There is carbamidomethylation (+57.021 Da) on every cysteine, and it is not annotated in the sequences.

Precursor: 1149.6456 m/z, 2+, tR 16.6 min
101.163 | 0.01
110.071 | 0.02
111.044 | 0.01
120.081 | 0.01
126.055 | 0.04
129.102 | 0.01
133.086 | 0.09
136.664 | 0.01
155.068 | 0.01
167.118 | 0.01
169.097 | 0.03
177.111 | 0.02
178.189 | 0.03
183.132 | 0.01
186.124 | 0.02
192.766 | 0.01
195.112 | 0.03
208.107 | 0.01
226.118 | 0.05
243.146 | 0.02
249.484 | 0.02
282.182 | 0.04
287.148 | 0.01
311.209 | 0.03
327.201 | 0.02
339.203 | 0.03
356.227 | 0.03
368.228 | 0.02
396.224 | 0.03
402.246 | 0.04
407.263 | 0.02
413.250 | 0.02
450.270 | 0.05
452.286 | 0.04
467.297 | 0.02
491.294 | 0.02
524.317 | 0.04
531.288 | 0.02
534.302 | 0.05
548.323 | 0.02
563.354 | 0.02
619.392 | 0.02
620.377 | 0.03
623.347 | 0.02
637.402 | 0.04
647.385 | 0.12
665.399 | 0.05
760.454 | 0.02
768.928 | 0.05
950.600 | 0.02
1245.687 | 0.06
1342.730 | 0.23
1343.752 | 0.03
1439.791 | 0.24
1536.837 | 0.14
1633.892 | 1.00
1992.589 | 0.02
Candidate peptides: {"GVGLGPALPPPPPYVILEEGGIR": "90%"}
Modified residues: none | Formula: C108H172N26O29 | Calculated mass: 2297.2784 Da | Backbone bonds with an ion: 8 of 22 | Measured neutral mass: 2297.277 Da
Annotated peaks: 1633.892 -> y15; 1439.791 -> y13; 1342.730 -> y12; 1536.837 -> y14; 647.385 -> b8-H2O; 1245.687 -> y11; 665.399 -> b8; 534.302 -> b7-H2O; 226.118 -> int. GPA; 768.928 -> y14^2; 282.182 -> int. PAL; 402.246 -> y4; 637.402 -> a8; 169.097 -> int. PA; 339.203 -> int. LGPA; 195.112 -> int. PP; 531.288 -> y5; 327.201 -> b4; 186.124 -> a3; 623.347 -> y11^2; 129.102 -> a2; 167.118 -> int. PP-CO

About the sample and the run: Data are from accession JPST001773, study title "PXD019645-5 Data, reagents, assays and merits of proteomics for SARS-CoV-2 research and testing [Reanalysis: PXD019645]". Peptides were generated by digestion with trypsin. For these measurements the instrument was Orbitrap Fusion Lumos.